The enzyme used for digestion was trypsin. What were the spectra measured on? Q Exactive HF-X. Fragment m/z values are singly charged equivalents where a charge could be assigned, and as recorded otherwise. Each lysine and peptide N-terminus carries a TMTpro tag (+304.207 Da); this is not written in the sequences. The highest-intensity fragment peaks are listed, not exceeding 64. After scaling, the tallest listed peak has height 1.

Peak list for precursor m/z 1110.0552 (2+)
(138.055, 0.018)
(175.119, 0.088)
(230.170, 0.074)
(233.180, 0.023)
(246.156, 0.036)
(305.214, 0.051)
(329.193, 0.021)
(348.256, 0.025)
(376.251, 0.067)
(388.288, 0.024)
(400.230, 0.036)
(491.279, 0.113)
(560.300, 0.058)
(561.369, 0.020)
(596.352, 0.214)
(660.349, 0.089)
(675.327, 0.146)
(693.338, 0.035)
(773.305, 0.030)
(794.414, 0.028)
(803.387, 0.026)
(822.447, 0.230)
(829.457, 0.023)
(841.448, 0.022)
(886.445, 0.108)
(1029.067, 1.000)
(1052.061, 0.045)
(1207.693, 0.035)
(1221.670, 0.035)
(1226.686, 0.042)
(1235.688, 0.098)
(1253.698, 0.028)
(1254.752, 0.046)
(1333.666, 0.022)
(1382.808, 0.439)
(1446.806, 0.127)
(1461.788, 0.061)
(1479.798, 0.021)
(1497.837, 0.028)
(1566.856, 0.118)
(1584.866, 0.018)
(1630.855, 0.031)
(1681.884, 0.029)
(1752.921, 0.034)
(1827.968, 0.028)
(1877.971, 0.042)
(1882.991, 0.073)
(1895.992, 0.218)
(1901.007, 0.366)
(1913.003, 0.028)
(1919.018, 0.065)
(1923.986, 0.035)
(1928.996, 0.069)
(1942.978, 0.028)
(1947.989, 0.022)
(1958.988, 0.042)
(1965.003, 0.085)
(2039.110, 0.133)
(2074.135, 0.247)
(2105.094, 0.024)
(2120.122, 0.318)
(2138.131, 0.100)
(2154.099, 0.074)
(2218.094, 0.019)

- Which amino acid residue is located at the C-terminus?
  It is arginine (R).

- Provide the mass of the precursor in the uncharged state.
  The neutral mass is 2218.096 Da, from (m/z − 1.00728) × 2.

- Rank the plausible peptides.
  ADS[Phospho]DGAKPEPVAM[Oxidation]AR
Conf.: very strong

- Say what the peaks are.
  y1 = 175.119, y2 = 246.156, tag ion = 305.214, y3-CH4SO = 329.193, a1 = 348.256, b1 = 376.251, y4-CH4SO = 400.230, b2 = 491.279, b3-H3PO4 = 560.300, y6-CH4SO = 596.352, y6 = 660.349, b4-H3PO4 = 675.327, b4 = 773.305, b6-H3PO4 = 803.387, y8-CH4SO = 822.447, b11-H3PO4(2+) = 829.457, y8 = 886.445, b7-H3PO4 = 1235.688, y9-CH4SO = 1254.752, b7 = 1333.666, y11-CH4SO = 1382.808, y11 = 1446.806, b9-H3PO4 = 1461.788, y12-CH4SO = 1497.837, y13-H3PO4 = 1630.855

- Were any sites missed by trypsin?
  None.

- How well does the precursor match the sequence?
  Using the theoretical m/z of 1110.0548, one obtains an error of +0.4 ppm.